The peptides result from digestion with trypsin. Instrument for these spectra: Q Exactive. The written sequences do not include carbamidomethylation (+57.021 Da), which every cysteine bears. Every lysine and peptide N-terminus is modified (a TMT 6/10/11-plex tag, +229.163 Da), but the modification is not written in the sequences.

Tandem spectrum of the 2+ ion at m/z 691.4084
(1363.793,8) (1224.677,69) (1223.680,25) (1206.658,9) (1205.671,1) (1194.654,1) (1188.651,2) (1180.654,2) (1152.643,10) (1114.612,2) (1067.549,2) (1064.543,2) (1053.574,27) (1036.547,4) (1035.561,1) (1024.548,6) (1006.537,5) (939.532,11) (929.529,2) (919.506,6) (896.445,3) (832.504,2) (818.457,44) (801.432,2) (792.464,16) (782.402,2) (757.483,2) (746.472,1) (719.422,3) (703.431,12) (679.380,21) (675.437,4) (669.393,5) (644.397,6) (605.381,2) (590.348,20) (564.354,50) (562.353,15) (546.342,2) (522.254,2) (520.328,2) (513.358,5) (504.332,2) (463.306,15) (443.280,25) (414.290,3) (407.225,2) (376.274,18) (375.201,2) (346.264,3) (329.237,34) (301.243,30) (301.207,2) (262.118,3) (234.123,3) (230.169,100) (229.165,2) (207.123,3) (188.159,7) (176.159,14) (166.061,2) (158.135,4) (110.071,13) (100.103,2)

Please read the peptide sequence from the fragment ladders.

Precursor neutral mass is 1380.802 Da (m/z 691.4084, charge state 2+).

y-ion ladder, read starting at the C-terminus, from H2O plus a proton (19.018):
y1 376.274: +357.256 = K(+229.16)
y2 463.306: +87.032 = S
y3 564.354: +101.048 = T
y4 679.380: +115.026 = D
y5 792.464: +113.084 = L/I
y6 939.532: +147.068 = F
y7 1053.574: +114.042 = N
End of the y ladder to MH+: 328.24 = V with the terminal +229.16

The b series goes from the N-terminus, and its starting value is a proton (1.007):
b1 329.237: +328.230 = V with the terminal +229.16
b2 443.280: +114.043 = N
b3 590.348: +147.068 = F
b4 703.431: +113.083 = L/I
b5 818.457: +115.026 = D
b6 919.506: +101.049 = T
b7 1006.537: +87.031 = S
Delta mass, final b ion to full peptide (MH+ minus water): 357.26 = K(+229.16)

The peptide in the match is VNFLDTSK, at 1380.802 Da by calculation. These steps cannot tell L from I.

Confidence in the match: 99%
Identified fragments: 230.169 whole tag; 234.123 internal NF-28; 262.118 internal NF; 301.243 a1; 329.237 b1; 375.201 internal NFL; 376.274 y1; 443.280 b2; 463.306 y2; 546.342 y3-18; 562.353 a3; 564.354 y3; 590.348 b3; 675.437 a4; 679.380 y4; 703.431 b4; 792.464 y5; 801.432 b5-17; 818.457 b5; 919.506 b6; 939.532 y6; 1006.537 b7; 1035.561 y7-18; 1036.547 y7-17; 1053.574 y7